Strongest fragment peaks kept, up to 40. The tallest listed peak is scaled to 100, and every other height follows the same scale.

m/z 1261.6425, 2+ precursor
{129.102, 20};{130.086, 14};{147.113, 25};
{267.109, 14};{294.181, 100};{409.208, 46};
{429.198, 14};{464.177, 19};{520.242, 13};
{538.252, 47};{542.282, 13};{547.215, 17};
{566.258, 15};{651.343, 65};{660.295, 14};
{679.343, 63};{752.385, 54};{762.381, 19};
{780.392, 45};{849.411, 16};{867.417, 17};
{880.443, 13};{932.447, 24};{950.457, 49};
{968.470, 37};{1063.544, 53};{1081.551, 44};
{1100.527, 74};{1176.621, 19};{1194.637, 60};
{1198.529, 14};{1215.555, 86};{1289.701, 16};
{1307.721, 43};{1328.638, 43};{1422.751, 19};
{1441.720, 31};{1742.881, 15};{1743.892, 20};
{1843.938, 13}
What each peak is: 129.102 is y1-18, 130.086 is y1-17, 147.113 is y1, 267.109 is EH internal, 294.181 is y2, 409.208 is y3, 429.198 is GLEE internal, 464.177 is N[+0.9840]GYQ internal, 520.242 is y4-18, 538.252 is y4, 542.282 is b5, 651.343 is a6, 679.343 is b6, 752.385 is y6, 762.381 is b7-18, 780.392 is b7, 849.411 is b8-18, 867.417 is b8, 880.443 is y7, 950.457 is b9-18, 968.470 is b9, 1063.544 is b10-18, 1081.551 is b10, 1100.527 is y9, 1176.621 is b11-18, 1194.637 is b11, 1198.529 is y10-17, 1215.555 is y10, 1289.701 is b12-18, 1307.721 is b12, 1328.638 is y11, 1422.751 is b13, 1441.720 is y12, 1742.881 is y15, 1743.892 is y15 13C, 1843.938 is y16
Top hit: IGLEEHTSTLLLN[+0.9840]GYQTLEDFK
Confidence: firm, 99%
PTMs: deamidation on N13 | Molecular formula: C113H176N26O39 | Calculated monoisotopic mass: 2521.2588 Da | Error: +4.6 ppm | Share of listed intensity explained: 95% | Cleavages seen: 15 of 21 | Species: Homo sapiens

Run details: organism=Homo sapiens. Experimental condition: clinical group: histologically normal; time: adult; material: CD4+ T cells; extract: basic reversed-phase peptide fractionation; method: basic reversed-phase fractionation, LTQ Orbitrap Elite; fraction: 12. Enzymatic digestion was performed using trypsin. Acquired with HCD fragmentation.